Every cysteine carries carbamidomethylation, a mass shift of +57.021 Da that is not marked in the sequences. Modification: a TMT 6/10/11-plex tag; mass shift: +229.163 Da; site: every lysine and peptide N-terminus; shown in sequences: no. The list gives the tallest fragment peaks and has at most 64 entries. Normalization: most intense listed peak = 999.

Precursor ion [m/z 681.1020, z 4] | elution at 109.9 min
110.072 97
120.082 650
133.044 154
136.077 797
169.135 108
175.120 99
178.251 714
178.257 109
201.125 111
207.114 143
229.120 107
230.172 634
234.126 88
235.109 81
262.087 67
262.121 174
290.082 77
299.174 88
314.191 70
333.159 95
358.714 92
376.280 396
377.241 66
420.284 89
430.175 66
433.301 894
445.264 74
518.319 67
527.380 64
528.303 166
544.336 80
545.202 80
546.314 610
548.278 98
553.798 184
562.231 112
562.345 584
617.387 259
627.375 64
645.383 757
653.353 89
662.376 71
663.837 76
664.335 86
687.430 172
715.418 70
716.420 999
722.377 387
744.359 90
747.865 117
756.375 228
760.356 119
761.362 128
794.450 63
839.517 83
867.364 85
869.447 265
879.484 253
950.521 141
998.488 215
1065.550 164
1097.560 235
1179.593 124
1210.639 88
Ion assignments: 376.280: y1 +K, 433.301: y2 +G, 562.345: y3 +E, 722.377: y4 +C, 869.447: y5 +F, 998.488: y6 +E, 1097.560: y7 +V, 1210.639: y8 +I, 445.264: b3 +AGS, 546.314: b4 +T, 645.383: b5 +V, 716.420: b6 +A, 879.484: b7 +Y, 950.521: b8 +A, 1065.550: b9 +D, 1179.593: b10 +N, 544.336: y3-H2O, 528.303: b4-H2O, 627.375: b5-H2O, 518.319: a4, 617.387: a5, 201.125: int(TV), 207.114: int(AY-CO), 229.120: int(VE), 234.126: int(NF-CO), 235.109: int(AY), 262.087: int(CE-CO), 262.121: int(NF), 290.082: int(CE), 299.174: int(NAI), 333.159: int(FNA), 120.082: imm F, 133.044: imm C(cam), 136.077: imm Y, 230.172: cleaved tag
Ranked matches:
1. AGSTVAYADNFNAIVEFCEGK (confidence 99%)
Formula: C115[13C]8H187N27[15N]2O38S; Monoisotopic mass: 2720.3522 Da; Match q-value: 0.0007; Precursor neutral mass: 2720.379 Da

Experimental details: organism=Desulfitobacterium hafniense DCB-2. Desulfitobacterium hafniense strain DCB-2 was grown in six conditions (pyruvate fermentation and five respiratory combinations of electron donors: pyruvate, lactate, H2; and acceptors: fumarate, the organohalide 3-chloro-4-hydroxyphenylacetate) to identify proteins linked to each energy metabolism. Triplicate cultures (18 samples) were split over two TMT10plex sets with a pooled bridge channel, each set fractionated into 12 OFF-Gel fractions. Conditions of this sample: strain: DCB-2; material: cells; extract: OFF-Gel peptide fraction; fraction: 02. Protease used: trypsin. How were the spectra acquired? On Orbitrap Fusion Lumos, using HCD.